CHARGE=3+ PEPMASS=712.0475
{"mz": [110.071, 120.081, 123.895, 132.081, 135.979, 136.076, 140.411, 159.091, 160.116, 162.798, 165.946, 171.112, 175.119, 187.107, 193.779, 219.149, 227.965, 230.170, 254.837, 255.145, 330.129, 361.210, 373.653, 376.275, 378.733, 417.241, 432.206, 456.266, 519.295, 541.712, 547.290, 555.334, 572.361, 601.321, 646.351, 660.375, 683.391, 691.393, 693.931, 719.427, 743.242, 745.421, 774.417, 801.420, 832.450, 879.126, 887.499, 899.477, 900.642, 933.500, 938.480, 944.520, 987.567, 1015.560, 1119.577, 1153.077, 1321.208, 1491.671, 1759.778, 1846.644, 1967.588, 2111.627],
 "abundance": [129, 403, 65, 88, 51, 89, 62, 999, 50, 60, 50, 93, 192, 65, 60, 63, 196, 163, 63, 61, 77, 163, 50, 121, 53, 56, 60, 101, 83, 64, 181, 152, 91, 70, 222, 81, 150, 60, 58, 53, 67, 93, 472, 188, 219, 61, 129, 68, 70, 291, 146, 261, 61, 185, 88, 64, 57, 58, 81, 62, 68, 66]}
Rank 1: (tmt)-MWIGGLGAWTSVTQLER
Confidence: 99%
Modifications: a TMT 6/10/11-plex tag on the N-terminus
Elemental formula: C94[13C]4H153N24[15N]O26S
Matched intensity: 53%
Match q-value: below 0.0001
Protein's organism: Drosophila melanogaster
Observed mass: 2133.121 Da
Peaks accounted for:
159.091 → Imm-W
171.112 → int. IG
175.119 → y1
187.107 → int. SV
230.170 → cleaved tag
361.210 → b1
417.241 → y3
519.295 → a2
547.290 → b2
646.351 → y5
660.375 → b3
745.421 → y6
774.417 → b5
832.450 → y7
887.499 → b6
933.500 → y8
944.520 → b7
987.567 → a8
1015.560 → b8
1119.577 → y9

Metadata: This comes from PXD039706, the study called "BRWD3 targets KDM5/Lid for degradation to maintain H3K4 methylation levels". Derived from Drosophila melanogaster. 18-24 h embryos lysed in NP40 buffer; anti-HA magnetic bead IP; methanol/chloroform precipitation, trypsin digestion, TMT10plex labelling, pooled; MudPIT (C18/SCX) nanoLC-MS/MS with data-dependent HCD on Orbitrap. The sample: material: embryos; time: 18-24 h after egg laying; extract: anti-HA immunoprecipitation; mixed conditions: BRWD3-HA IP and Oregon-R control IP, 3 replicates each. Digest: trypsin. Peptides were fragmented with HCD and the spectra were recorded on Orbitrap Fusion.